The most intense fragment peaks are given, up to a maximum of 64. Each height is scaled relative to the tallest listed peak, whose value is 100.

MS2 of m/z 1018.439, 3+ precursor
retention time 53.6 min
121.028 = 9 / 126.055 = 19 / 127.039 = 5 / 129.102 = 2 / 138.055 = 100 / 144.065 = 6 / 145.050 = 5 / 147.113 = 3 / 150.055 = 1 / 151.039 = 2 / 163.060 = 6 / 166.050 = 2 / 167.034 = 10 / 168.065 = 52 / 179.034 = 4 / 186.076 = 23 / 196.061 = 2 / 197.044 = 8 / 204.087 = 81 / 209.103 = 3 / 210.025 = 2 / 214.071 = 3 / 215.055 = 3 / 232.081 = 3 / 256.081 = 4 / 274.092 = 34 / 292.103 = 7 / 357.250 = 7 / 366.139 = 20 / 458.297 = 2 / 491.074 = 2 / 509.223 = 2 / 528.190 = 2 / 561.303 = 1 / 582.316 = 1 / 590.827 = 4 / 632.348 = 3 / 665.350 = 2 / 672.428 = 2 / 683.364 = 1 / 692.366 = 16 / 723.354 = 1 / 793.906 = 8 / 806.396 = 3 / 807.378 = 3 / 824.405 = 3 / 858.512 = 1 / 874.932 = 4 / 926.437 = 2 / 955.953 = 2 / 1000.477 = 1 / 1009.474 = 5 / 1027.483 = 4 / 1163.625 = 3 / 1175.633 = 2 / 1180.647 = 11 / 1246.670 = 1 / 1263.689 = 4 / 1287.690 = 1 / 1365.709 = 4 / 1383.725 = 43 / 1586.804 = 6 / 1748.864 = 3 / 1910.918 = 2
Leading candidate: HAN[Glycan:HexNAc3Hex6NeuAc1]WTLTPLK (0.90)
Theoretical neutral mass: 3052.2905 Da; Bonds covered: 6 of 9; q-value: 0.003; Neutral mass: 3052.295 Da
Fragment annotation:
121.028 = 9 [unknown] / 126.055 = 19 [unknown] / 127.039 = 5 [unknown] / 129.102 = 2 [y1-H2O] / 138.055 = 100 [oxonium HexNAc fragment] / 144.065 = 6 [oxonium HexNAc fragment] / 145.050 = 5 [unknown] / 147.113 = 3 [y1] / 150.055 = 1 [unknown] / 151.039 = 2 [unknown] / 163.060 = 6 [unknown] / 166.050 = 2 [unknown] / 167.034 = 10 [unknown] / 168.065 = 52 [oxonium HexNAc-2H2O] / 179.034 = 4 [unknown] / 186.076 = 23 [oxonium HexNAc-H2O] / 196.061 = 2 [unknown] / 197.044 = 8 [unknown] / 204.087 = 81 [oxonium HexNAc] / 209.103 = 3 [b2] / 210.025 = 2 [unknown] / 214.071 = 3 [unknown] / 215.055 = 3 [unknown] / 232.081 = 3 [unknown] / 256.081 = 4 [unknown] / 274.092 = 34 [oxonium NeuAc-H2O] / 292.103 = 7 [oxonium NeuAc] / 357.250 = 7 [y3] / 366.139 = 20 [oxonium HexHexNAc] / 458.297 = 2 [y4] / 491.074 = 2 [unknown] / 509.223 = 2 [b4] / 528.190 = 2 [oxonium Hex2HexNAc] / 561.303 = 1 [unknown] / 582.316 = 1 [unknown] / 590.827 = 4 [Y0²⁺] / 632.348 = 3 [unknown] / 665.350 = 2 [unknown] / 672.428 = 2 [y6] / 683.364 = 1 [unknown] / 692.366 = 16 [Y1²⁺] / 723.354 = 1 [b6] / 793.906 = 8 [Y2²⁺] / 806.396 = 3 [b7-H2O] / 807.378 = 3 [b7-NH3] / 824.405 = 3 [b7] / 858.512 = 1 [y7] / 874.932 = 4 [Y3²⁺] / 926.437 = 2 [unknown] / 955.953 = 2 [Y4²⁺] / 1000.477 = 1 [unknown] / 1009.474 = 5 [unknown] / 1027.483 = 4 [unknown] / 1163.625 = 3 [unknown] / 1175.633 = 2 [unknown] / 1180.647 = 11 [Y0] / 1246.670 = 1 [unknown] / 1263.689 = 4 [unknown] / 1287.690 = 1 [unknown] / 1365.709 = 4 [unknown] / 1383.725 = 43 [Y1] / 1586.804 = 6 [Y2] / 1748.864 = 3 [Y3] / 1910.918 = 2 [Y4]

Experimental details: Enzyme used for proteolysis: trypsin. Spectra were acquired on Q Exactive.